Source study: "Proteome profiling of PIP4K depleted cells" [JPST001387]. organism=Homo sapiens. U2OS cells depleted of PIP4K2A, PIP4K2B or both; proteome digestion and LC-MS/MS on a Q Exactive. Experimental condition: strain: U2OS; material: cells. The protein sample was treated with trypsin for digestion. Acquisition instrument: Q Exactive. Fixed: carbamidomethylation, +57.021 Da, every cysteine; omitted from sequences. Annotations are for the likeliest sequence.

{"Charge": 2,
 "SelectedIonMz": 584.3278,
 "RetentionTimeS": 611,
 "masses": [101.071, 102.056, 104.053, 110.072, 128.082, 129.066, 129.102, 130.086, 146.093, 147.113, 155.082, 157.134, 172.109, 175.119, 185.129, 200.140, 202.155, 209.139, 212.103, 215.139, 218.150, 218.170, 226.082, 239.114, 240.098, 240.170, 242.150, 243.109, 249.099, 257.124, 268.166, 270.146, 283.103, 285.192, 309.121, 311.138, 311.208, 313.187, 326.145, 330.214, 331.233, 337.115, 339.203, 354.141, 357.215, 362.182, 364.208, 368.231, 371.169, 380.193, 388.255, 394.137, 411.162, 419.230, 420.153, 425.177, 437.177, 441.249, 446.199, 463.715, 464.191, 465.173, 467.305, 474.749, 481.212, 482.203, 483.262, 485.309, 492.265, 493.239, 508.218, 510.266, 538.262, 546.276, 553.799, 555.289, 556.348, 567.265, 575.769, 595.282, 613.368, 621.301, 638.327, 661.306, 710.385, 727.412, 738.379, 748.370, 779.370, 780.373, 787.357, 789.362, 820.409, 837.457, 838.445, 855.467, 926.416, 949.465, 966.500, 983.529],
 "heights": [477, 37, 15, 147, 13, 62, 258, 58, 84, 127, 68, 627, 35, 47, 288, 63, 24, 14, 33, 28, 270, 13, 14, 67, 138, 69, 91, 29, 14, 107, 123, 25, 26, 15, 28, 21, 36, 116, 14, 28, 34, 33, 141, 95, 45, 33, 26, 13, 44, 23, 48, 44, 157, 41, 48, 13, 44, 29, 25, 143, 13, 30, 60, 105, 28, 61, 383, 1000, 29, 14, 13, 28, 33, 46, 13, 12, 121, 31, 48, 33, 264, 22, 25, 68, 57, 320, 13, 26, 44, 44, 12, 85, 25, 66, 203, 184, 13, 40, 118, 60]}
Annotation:
147.11: y1 +K
218.15: y2 +A
331.23: y3 +I
388.26: y4 +G
485.31: y5 +P
556.35: y6 +A
613.37: y7 +G
727.41: y8 +N
364.21: y8++
855.47: y9 +Q
983.53: y10 +Q
492.27: y10++
185.13: b2 +AL
313.19: b3 +Q
441.25: b4 +Q
555.29: b5 +N
129.10: y1-H2O
130.09: y1-NH3
200.14: y2-H2O
710.39: y8-NH3
838.45: y9-NH3
966.50: y10-NH3
538.26: b5-NH3
595.28: b6-NH3
157.13: a2
285.19: a3
129.07: internal GA
155.08: internal PG
242.15: internal LQ
243.11: internal QN
257.12: internal QQ
268.17: internal PGI
339.20: internal APGI
371.17: internal QQN
101.07: immonium Q
What it could be:
  ALQQNGAPGIAK: 0.99
PTMs: none | Calculated monoisotopic mass: 1166.6408 Da | Precursor error: +0.2 ppm | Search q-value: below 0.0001 | Species: Homo sapiens | Observed mass: 1166.641 Da | Residues the ladder does not order: A1-L2